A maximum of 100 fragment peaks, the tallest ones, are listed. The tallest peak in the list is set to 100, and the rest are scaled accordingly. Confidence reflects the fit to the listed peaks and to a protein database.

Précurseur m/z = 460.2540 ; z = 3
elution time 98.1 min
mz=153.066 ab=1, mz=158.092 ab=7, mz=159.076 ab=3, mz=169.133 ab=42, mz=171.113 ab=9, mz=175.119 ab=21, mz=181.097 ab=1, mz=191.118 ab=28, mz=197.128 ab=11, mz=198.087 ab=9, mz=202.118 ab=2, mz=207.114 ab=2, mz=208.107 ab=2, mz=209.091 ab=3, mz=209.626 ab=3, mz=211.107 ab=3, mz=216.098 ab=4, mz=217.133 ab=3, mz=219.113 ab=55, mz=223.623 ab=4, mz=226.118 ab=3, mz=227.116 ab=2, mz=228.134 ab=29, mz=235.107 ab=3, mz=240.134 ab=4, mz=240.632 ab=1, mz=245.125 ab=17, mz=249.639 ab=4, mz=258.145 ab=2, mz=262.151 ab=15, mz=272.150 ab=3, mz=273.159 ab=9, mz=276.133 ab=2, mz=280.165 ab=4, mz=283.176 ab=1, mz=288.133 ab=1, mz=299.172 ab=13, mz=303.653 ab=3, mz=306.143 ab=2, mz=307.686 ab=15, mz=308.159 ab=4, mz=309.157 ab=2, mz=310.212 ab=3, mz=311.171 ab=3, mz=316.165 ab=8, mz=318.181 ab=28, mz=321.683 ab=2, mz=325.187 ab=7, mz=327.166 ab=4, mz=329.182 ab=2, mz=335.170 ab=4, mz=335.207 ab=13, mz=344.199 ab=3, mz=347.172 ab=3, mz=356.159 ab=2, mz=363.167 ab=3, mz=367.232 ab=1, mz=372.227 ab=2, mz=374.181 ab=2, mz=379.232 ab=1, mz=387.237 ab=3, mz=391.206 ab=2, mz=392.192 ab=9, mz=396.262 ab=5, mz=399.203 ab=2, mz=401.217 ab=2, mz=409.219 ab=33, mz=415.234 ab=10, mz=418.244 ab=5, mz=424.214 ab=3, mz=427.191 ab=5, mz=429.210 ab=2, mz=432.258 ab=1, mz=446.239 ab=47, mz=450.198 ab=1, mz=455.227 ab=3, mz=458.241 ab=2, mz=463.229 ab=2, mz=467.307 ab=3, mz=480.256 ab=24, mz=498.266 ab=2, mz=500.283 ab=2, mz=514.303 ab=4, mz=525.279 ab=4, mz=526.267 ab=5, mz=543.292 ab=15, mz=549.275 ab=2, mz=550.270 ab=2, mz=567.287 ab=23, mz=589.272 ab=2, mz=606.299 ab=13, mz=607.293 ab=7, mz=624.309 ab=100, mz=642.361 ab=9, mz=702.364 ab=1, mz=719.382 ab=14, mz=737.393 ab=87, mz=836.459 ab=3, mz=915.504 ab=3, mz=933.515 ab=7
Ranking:
1. FAVQPVLGSAFSR | secure
PTMs: none
Mass error: -0.2 ppm
Matched intensity: 81%
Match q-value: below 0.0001
Taxon: Ruegeria pomeroyi
Assigned peaks: {"y1-17": 158.092, "int(SA)": 159.076, "int(PV-28)": 169.133, "int(AV)": 171.113, "y1": 175.119, "a2": 191.118, "int(PV)": 197.128, "int(GSA-18)": 198.087, "int(FS-28)": 207.114, "int(GSA)": 216.098, "b2": 219.113, "int(QP)": 226.118, "int(VQ)": 228.134, "int(FS)": 235.107, "int(LGS-18)": 240.134, "y4^2+": 240.632, "y2-17": 245.125, "int(LGS)": 258.145, "y2": 262.151, "int(SAF-18)": 288.133, "int(AVQ)": 299.172, "y6-18^2+": 303.653, "int(SAF)": 306.143, "int(PVL)": 310.212, "b3": 318.181, "int(VQP)": 325.187, "int(LGSA)": 329.182, "int(GSAF)": 363.167, "int(PVLG)": 367.232, "y3-18": 391.206, "y3-17": 392.192, "y3": 409.219, "a4": 418.244, "b4-17": 429.210, "b4": 446.239, "y4-17": 463.229, "y4": 480.256, "b5-18": 525.279, "b5-17": 526.267, "b5": 543.292, "y5-18": 549.275, "y5": 567.287, "y6-18": 606.299, "y6": 624.309, "b6": 642.361, "y7-18": 719.382, "y7": 737.393, "y8": 836.459, "y9-18": 915.504, "y9": 933.515}

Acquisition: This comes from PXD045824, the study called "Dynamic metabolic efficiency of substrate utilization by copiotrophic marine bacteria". Species in the dataset: Alteromonas macleodii and Ruegeria pomeroyi DSS-3. Sample details: strain: DSS-3; material: cells; medium: glucose + acetate. Peptides were produced with trypsin as the protease. The mass spectrometer was Orbitrap Fusion.